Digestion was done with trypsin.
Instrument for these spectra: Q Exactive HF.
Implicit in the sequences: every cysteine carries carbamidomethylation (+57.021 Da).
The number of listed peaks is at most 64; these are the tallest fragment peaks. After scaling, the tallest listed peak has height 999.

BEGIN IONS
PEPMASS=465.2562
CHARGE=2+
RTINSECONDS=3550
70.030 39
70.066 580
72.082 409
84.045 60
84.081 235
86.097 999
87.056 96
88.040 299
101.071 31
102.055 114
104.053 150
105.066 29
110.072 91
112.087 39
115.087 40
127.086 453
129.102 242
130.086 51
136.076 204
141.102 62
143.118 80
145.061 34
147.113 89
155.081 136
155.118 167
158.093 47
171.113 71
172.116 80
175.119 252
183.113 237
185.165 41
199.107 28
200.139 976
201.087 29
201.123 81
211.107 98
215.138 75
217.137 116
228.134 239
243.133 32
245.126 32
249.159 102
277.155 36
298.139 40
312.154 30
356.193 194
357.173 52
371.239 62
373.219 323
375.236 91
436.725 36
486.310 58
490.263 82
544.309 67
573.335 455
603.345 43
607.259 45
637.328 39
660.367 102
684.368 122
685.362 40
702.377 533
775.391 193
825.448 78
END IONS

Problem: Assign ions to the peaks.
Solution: y1 +R (175.119); y3 +PT (373.219); y5 +SL (573.335); y6 +E (702.377); b2 +NL (228.134); b3 +E (357.173); y1-NH3 (158.093); y3-NH3 (356.193); y6-H2O (684.368); b2-NH3 (211.107); a1 (87.056); a2 (200.139); int PT-CO (171.113); int SL-H2O (183.113); int PT (199.107); int SL (201.123); int LE-CO (215.138); int LE (243.133); imm. P (70.066); imm. E-H2O (84.045); imm. L/I (86.097); imm. E (102.055); imm. R-NH3 (112.087)

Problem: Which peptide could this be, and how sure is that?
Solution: NLESLPTR (prob. 0.99)

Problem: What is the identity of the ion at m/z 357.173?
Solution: The ion b3 accounts for m/z 357.173: the first 3 residues (NLE), charge 1+.

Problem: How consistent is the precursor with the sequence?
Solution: The error is +0.1 ppm relative to the theoretical m/z of 465.2562.

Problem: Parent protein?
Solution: Large ribosomal subunit protein uL10c (LOC100791748, K7MKF1), residues 209 to 216 (not unique: other genes encoding it, 1).

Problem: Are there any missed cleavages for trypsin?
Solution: Count: 0.